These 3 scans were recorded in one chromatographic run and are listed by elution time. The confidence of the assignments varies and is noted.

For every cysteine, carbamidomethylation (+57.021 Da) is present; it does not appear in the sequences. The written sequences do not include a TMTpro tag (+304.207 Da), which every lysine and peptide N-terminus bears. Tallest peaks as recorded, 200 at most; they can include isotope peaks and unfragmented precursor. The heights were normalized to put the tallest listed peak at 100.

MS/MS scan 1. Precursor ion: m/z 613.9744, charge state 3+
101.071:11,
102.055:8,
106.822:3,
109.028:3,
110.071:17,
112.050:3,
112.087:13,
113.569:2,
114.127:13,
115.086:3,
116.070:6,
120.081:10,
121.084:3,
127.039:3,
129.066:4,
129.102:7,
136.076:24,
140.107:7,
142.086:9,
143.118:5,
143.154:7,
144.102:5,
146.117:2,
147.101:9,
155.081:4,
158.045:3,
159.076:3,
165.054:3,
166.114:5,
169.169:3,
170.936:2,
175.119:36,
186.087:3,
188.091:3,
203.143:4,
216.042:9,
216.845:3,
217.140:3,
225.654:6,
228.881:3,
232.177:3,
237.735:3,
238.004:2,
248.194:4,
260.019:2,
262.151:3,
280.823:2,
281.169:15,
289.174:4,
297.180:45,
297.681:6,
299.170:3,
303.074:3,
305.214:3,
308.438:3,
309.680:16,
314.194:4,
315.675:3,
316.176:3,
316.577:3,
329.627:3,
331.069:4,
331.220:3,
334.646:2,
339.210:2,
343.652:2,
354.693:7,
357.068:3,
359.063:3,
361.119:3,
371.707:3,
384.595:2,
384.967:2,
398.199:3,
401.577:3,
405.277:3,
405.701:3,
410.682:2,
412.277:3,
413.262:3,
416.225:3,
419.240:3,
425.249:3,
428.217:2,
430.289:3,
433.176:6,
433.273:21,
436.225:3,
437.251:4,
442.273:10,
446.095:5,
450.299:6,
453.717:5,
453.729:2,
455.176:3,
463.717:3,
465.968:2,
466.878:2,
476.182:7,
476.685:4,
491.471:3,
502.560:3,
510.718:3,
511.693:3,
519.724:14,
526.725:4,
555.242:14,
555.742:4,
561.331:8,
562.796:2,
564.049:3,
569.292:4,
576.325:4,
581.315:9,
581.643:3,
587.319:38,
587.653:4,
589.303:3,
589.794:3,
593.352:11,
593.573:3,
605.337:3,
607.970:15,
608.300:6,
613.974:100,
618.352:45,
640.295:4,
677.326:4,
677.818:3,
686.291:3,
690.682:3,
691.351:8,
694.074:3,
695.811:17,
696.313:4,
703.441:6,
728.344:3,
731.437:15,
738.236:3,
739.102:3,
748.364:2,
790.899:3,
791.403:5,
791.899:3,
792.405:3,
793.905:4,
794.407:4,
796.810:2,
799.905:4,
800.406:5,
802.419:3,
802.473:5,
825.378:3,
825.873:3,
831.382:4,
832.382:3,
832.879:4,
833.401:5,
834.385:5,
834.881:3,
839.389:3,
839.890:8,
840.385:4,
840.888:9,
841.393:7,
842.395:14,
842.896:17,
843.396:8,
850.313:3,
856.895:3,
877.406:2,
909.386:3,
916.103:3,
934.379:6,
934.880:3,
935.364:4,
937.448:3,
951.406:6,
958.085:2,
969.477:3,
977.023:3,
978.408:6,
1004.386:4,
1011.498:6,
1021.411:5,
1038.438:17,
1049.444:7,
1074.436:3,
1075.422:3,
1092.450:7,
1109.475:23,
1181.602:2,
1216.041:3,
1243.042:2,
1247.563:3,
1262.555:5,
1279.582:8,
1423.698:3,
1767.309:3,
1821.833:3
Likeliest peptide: QQGLASY(ph)DYVRR (very high, 99%)
Matched intensity: 49%
Taxon: Homo sapiens
Measured neutral mass: 1838.901 Da
Ion assignments:
* 101.071 = Imm-Q
* 112.087 = Imm-R-NH3
* 136.076 = Imm-Y
* 159.076 = int. AS
* 166.114 = y2²⁺
* 175.119 = y1
* 186.087 = int. QG
* 216.042 = Imm-Y(ph)
* 297.180 = y4²⁺
* 297.681 = y4²⁺+i
* 299.170 = int. QGL
* 303.074 = int. SY(ph)-CO
* 305.214 = intact tag
* 314.194 = y2-NH3
* 331.069 = int. SY(ph)
* 331.220 = y2
* 354.693 = y5²⁺
* 359.063 = int. Y(ph)D
* 405.277 = a1
* 412.277 = y3-H2O
* 413.262 = y3-NH3
* 419.240 = int. YVR
* 430.289 = y3
* 433.273 = b1
* 446.095 = int. SY(ph)D
* 510.718 = y7-H2O²⁺
* 519.724 = y7²⁺
* 555.242 = y8²⁺
* 555.742 = y8²⁺+i
* 561.331 = b2
* 576.325 = y4-NH3
* 581.315 = p-H3PO4³⁺
* 593.352 = y4
* 607.970 = p-H2O³⁺
* 608.300 = p-H2O³⁺+i
* 613.974 = p³⁺
* 618.352 = b3
* 640.295 = y10²⁺
* 691.351 = y5-NH3
* 695.811 = y11-NH3²⁺
* 696.313 = y11-NH3²⁺+i
* 703.441 = a4
* 731.437 = b4
* 802.473 = b5
* 833.401 = b11²⁺
* 934.379 = y6-NH3
* 951.406 = y6
* 1021.411 = y7-NH3
* 1038.438 = y7
* 1092.450 = y8-NH3
* 1109.475 = y8
* 1247.563 = b8
* 1262.555 = y10-NH3
* 1279.582 = y10

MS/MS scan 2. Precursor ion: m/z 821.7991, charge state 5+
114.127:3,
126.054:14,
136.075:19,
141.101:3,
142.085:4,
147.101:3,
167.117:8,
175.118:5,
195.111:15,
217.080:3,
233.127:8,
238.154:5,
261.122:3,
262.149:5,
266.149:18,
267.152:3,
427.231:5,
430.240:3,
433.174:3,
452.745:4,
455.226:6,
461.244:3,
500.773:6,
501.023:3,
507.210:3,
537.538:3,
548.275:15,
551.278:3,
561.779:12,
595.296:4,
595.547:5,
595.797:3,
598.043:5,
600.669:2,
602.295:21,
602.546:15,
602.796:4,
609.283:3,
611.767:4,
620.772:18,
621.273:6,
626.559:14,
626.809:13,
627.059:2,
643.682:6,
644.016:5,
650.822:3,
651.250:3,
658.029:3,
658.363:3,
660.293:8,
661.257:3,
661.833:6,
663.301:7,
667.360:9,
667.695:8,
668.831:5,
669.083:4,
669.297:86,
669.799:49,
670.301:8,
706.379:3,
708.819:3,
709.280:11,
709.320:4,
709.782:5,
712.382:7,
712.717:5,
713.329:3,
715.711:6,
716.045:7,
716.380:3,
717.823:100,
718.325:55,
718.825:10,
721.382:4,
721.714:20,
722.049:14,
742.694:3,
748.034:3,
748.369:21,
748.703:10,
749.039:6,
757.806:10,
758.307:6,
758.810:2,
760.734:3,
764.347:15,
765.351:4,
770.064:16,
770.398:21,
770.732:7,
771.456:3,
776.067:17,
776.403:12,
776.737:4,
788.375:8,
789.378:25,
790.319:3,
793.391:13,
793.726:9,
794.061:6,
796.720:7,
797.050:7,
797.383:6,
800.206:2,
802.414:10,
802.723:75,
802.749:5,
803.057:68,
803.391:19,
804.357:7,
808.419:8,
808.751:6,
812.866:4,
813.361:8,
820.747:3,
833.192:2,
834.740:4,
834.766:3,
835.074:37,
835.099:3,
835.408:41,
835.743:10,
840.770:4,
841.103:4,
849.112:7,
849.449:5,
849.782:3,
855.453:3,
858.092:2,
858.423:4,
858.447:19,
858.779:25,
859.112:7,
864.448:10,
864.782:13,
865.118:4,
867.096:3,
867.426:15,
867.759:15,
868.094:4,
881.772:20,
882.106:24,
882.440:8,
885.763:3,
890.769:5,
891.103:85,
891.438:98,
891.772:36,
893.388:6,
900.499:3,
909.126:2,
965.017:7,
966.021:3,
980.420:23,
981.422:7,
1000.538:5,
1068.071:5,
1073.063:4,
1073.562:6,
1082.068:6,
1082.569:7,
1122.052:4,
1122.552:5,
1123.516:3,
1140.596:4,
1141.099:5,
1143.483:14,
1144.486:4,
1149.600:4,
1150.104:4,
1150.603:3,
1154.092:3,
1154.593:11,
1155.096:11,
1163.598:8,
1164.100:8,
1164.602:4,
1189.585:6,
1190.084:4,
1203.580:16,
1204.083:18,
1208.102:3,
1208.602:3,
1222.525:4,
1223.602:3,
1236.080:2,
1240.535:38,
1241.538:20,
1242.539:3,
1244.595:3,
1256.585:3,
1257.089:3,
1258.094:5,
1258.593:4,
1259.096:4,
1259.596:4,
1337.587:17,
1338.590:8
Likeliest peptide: RRPHKEEEEEAYY(ph)PPAPPPYSETDSQASR (moderate, 70%) or RRPHKEEEEEAY(ph)YPPAPPPYSETDSQASR (very low, 30%)
Taxon: Homo sapiens
Measured neutral mass: 4103.959 Da
Ion assignments (top candidate):
* 136.075 = Imm-Y
* 167.117 = int. PP-CO
* 175.118 = y1
* 195.111 = int. PP
* 217.080 = int. SE
* 233.127 = int. PY-CO
* 261.122 = int. PY
* 262.149 = y2
* 266.149 = int. PPA
* 267.152 = int. PPA+i
* 455.226 = int. PPPY
* 461.244 = y4
* 548.275 = y5
* 600.669 = b9³⁺
* 611.767 = y11-H2O²⁺
* 620.772 = y11²⁺
* 621.273 = y11²⁺+i
* 643.682 = b10³⁺
* 644.016 = b10³⁺+i
* 660.293 = y12-H2O²⁺
* 663.301 = y6
* 667.360 = b11³⁺
* 667.695 = b11³⁺+i
* 669.297 = y12²⁺
* 669.799 = y12²⁺+i
* 670.301 = y12²⁺+2i
* 708.819 = y13-H2O²⁺
* 709.320 = y13-H2O²⁺+i
* 717.823 = y13²⁺
* 718.325 = y13²⁺+i
* 718.825 = y13²⁺+2i
* 721.714 = b12³⁺
* 722.049 = b12³⁺+i
* 764.347 = y7
* 765.351 = y7+i
* 771.456 = b7²⁺
* 802.723 = b13³⁺
* 803.057 = b13³⁺+i
* 803.391 = b13³⁺+2i
* 835.074 = b14³⁺
* 835.408 = b14³⁺+i
* 835.743 = b14³⁺+2i
* 867.426 = b15³⁺
* 867.759 = b15³⁺+i
* 868.094 = b15³⁺+2i
* 891.103 = b16³⁺
* 891.438 = b16³⁺+i
* 891.772 = b16³⁺+2i
* 893.388 = y8
* 900.499 = b9²⁺
* 965.017 = b10²⁺
* 980.420 = y9
* 981.422 = y9+i
* 1000.538 = b11²⁺
* 1073.063 = b12-H2O²⁺
* 1073.562 = b12-H2O²⁺+i
* 1082.068 = b12²⁺
* 1082.569 = b12²⁺+i
* 1143.483 = y10
* 1144.486 = y10+i
* 1203.580 = b13²⁺
* 1204.083 = b13²⁺+i
* 1222.525 = y11-H2O
* 1240.535 = y11
* 1241.538 = y11+i
* 1242.539 = y11+2i
* 1337.587 = y12
* 1338.590 = y12+i

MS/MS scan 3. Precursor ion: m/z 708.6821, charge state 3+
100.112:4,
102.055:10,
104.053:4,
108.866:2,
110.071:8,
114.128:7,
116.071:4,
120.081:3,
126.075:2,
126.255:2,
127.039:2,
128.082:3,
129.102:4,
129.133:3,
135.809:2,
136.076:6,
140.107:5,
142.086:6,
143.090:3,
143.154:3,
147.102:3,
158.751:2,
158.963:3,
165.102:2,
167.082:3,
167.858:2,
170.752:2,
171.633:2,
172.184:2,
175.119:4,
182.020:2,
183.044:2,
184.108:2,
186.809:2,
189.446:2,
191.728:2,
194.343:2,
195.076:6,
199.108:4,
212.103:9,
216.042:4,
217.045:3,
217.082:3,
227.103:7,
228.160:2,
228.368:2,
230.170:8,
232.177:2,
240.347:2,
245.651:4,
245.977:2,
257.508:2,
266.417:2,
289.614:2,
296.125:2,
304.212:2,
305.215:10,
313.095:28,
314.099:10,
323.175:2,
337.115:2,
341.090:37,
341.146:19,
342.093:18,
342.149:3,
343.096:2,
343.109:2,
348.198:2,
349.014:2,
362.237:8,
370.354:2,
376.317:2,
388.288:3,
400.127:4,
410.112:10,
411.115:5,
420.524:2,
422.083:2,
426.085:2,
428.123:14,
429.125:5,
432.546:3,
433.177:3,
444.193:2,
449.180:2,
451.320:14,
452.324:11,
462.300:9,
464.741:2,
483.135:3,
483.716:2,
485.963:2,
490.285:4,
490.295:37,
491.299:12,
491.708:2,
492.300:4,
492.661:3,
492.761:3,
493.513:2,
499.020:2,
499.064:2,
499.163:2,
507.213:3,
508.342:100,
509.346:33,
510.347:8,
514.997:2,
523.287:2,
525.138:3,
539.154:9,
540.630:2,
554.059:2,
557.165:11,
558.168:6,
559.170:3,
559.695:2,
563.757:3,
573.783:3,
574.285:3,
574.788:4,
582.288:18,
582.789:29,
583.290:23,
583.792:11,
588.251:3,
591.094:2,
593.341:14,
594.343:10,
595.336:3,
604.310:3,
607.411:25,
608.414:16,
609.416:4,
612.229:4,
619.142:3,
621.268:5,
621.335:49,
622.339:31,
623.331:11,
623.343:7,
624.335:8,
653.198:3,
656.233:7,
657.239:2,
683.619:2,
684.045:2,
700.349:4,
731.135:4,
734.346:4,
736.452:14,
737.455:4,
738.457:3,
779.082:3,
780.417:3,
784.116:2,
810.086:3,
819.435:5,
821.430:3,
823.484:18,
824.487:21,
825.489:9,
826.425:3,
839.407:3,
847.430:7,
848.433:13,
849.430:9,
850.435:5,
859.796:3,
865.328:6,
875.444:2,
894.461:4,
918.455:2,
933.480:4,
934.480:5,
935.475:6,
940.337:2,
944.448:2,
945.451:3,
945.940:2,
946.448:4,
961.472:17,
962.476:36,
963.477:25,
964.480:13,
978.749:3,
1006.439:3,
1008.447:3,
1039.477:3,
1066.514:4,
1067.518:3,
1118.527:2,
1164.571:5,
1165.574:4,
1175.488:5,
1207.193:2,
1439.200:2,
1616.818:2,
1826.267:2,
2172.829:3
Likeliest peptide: GQMPENPY(ph)SEVGK (very high, 99%)
Matched intensity: 54%
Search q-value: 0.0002
Taxon: Homo sapiens
Measured neutral mass: 2123.024 Da
Ion assignments:
* 102.055 = Imm-E
* 104.053 = Imm-M
* 129.133 = tag reporter
* 136.076 = Imm-Y
* 184.108 = int. NP-CO
* 199.108 = int. PE-CO
* 212.103 = int. NP
* 216.042 = Imm-Y(ph)
* 217.082 = int. SE
* 227.103 = int. PE
* 304.212 = y3²⁺
* 305.215 = intact tag
* 313.095 = int. PY(ph)-CO
* 314.099 = int. PY(ph)-CO+i
* 341.090 = int. PY(ph)
* 341.146 = int. PEN
* 342.093 = int. PY(ph)+i
* 342.149 = int. PEN+i
* 343.096 = int. PY(ph)+2i
* 362.237 = b1
* 410.112 = int. PY(ph)S-H2O
* 411.115 = int. PY(ph)S-H2O+i
* 428.123 = int. PY(ph)S
* 429.125 = int. PY(ph)S+i
* 451.320 = y1
* 462.300 = a2
* 490.295 = b2
* 491.299 = b2+i
* 492.300 = b2+2i
* 508.342 = y2
* 509.346 = y2+i
* 510.347 = y2+2i
* 557.165 = int. PY(ph)SE
* 558.168 = int. PY(ph)SE+i
* 559.170 = int. PY(ph)SE+2i
* 582.288 = y7²⁺
* 593.341 = a3
* 594.343 = a3+i
* 604.310 = b3-NH3
* 607.411 = y3
* 608.414 = y3+i
* 609.416 = y3+2i
* 621.335 = b3
* 622.339 = b3+i
* 623.343 = b3+2i
* 656.233 = int. PY(ph)SEV
* 657.239 = int. PY(ph)SEV+i
* 736.452 = y4
* 737.455 = y4+i
* 738.457 = y4+2i
* 819.435 = a5
* 823.484 = y5
* 847.430 = b5
* 933.480 = a6
* 944.448 = b6-NH3
* 961.472 = b6
* 1066.514 = y6
* 1067.518 = y6+i

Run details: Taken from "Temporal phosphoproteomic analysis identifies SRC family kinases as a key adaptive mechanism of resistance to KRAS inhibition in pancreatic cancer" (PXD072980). Source organism: Homo sapiens. Experimental condition: material: pancreatic cancer cells. Proteolysis: trypsin. MS/MS on Orbitrap Exploris 480, fragmentation by HCD.